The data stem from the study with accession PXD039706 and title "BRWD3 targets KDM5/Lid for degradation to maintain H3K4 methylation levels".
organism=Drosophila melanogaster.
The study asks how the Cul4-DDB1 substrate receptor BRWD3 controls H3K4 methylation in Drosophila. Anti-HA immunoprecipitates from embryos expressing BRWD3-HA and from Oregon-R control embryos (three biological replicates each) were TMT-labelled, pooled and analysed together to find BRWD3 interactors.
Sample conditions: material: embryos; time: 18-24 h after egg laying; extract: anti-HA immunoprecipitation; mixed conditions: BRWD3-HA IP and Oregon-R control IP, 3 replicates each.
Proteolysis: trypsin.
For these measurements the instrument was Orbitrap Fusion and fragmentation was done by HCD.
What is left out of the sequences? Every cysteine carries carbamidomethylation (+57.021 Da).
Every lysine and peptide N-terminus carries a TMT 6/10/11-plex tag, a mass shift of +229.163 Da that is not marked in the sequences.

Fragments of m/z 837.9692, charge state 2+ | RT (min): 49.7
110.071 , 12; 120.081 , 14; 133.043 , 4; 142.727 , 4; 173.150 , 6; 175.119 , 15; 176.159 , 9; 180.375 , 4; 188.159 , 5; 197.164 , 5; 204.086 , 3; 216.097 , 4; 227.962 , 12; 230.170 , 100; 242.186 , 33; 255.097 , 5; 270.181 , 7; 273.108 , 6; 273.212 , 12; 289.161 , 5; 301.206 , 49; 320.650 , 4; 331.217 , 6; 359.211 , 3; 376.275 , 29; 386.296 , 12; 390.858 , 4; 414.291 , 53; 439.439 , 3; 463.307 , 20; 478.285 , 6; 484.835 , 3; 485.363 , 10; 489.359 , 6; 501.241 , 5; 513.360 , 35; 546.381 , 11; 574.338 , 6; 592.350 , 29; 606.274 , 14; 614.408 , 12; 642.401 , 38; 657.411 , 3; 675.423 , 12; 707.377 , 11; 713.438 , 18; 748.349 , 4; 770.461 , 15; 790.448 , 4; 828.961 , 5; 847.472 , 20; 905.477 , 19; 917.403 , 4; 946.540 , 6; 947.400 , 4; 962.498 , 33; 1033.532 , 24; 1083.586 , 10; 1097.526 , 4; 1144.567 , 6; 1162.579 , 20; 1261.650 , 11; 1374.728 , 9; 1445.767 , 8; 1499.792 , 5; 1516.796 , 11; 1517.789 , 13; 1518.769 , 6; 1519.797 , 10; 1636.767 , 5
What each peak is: {"y1": 376.275, "y2": 463.307, "y3": 592.350, "y4": 707.377, "y6": 905.477, "y7": 962.498, "y8": 1033.532, "y9": 1162.579, "y10": 1261.650, "y11": 1374.728, "b1": 301.206, "b2": 414.291, "b3": 513.360, "b4": 642.401, "b5": 713.438, "b6": 770.461, "b9": 1083.586, "y3-H2O": 574.338, "y9-H2O": 1144.567, "a1": 273.212, "a2": 386.296, "a3": 485.363, "a4": 614.408, "precursor-H2O 2+": 828.961, "intact tag": 230.170}
Best candidate: ALVEAGPTDESK [almost certain, 99%]
Modifications: only the fixed ones | Matched intensity: 64% | Cleavages seen: 10 of 11 | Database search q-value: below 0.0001 | From protein: 3-hydroxyisobutyryl-CoA hydrolase, mitochondrial (Hibch, Q86BP1) | Taxon: Drosophila melanogaster | Measured neutral mass: 1673.924 Da